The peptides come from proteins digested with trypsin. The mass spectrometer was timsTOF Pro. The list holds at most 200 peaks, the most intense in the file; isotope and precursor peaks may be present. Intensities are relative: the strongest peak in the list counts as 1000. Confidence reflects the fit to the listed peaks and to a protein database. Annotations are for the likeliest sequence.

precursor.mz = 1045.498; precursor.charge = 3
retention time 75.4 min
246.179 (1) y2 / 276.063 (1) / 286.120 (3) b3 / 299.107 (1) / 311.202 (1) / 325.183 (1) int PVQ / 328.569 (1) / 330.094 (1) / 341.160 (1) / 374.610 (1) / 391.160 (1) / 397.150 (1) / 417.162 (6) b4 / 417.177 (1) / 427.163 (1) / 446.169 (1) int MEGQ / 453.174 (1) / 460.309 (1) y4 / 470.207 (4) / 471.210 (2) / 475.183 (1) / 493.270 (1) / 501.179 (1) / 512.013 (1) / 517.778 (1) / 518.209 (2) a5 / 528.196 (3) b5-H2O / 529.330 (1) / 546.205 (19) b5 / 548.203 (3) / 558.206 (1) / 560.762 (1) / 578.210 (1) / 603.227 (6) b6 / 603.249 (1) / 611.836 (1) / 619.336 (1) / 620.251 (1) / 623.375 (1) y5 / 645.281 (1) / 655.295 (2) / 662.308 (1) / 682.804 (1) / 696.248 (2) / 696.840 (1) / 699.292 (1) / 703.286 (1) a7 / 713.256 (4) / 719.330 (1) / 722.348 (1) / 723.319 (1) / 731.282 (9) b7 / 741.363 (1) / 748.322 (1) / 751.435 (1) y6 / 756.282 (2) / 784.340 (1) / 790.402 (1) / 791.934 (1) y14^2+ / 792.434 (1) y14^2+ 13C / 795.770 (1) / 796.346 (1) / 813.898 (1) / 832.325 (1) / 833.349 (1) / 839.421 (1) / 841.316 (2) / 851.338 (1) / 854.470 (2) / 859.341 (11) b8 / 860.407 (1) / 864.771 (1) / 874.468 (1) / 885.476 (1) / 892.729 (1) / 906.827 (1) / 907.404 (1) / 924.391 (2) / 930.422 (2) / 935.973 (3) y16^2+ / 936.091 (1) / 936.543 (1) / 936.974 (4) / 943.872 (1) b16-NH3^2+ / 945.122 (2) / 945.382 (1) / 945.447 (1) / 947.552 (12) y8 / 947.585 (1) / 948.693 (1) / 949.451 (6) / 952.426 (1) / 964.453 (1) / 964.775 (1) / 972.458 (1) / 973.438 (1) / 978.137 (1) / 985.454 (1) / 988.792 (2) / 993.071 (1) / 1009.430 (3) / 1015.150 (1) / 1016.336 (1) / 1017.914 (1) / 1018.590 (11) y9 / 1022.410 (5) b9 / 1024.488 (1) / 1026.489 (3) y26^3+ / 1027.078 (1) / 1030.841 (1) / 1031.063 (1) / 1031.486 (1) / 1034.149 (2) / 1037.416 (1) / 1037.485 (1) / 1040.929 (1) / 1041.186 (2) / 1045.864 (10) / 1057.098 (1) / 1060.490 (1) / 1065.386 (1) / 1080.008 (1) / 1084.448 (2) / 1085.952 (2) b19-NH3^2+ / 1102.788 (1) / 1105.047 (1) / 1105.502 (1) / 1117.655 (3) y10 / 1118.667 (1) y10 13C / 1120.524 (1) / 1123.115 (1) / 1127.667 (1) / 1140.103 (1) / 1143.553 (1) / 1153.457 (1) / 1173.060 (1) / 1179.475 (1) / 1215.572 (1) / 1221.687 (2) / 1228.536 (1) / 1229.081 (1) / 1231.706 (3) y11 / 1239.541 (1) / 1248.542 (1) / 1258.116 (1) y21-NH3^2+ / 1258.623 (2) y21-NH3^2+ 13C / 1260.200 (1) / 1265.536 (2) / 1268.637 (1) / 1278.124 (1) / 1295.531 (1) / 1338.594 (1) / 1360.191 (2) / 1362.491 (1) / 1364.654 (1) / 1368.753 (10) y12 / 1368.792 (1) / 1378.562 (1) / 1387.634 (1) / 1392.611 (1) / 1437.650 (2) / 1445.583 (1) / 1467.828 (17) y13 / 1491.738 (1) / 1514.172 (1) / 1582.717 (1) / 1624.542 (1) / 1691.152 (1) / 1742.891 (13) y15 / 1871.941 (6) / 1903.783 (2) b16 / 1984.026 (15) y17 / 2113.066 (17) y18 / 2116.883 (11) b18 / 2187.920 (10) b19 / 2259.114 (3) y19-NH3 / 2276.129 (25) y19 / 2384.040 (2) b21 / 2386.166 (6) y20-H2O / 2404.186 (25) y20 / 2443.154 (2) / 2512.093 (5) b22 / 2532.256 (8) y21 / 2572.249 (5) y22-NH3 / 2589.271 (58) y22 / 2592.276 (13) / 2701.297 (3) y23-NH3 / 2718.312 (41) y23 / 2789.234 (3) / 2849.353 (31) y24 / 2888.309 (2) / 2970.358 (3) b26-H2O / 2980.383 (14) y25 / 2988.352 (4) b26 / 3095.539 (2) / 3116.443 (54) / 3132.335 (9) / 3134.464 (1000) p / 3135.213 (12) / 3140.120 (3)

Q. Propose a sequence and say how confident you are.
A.
#1 GPMMEGQQYELQC(cam)DVHNVAPVQYLTVK - 99%